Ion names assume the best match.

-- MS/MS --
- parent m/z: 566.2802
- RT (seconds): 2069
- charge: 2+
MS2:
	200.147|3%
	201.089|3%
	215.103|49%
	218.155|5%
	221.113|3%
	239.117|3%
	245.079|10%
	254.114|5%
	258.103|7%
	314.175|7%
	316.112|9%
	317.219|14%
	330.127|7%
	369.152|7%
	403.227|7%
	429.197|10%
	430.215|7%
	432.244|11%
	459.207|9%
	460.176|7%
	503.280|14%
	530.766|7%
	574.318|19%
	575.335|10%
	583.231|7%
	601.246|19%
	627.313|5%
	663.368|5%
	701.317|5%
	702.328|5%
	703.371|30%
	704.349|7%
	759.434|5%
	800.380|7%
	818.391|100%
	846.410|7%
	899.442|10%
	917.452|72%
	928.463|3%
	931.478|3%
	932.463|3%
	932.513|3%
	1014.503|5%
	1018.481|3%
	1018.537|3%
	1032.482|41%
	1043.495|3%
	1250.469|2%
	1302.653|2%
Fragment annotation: 317.22 is y(3)+, 432.24 is y(4)+, 503.28 is y(5)+, 574.32 is y(6)+, 703.37 is y(7)+, 818.39 is y(8)+, 917.45 is y(9)+, 1032.48 is y(10)+, 215.10 is b(2)+, 314.18 is b(3)+, 429.20 is b(4)+, 800.38 is y(8)-H2O+, 899.44 is y(9)-H2O+, 245.08 is internal DE, 316.11 is internal DEA, 330.13 is internal DVD
Best hit: VDVDEAADVAK 0.99
Mods: none; Chemical formula: C47H78N12O20; Precursor error: +0.3 ppm; Residues the ladder does not order: V9-K11

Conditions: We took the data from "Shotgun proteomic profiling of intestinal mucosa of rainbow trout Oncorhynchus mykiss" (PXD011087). Material from Oncorhynchus mykiss was analysed. The sample: material: posterior intestinal mucosa; treatment: mock exposure (sterile tryptic soya broth); time: 3 days post exposure; extract: FASP tryptic digest. The digesting enzyme was trypsin. Spectrometer: TripleTOF 5600.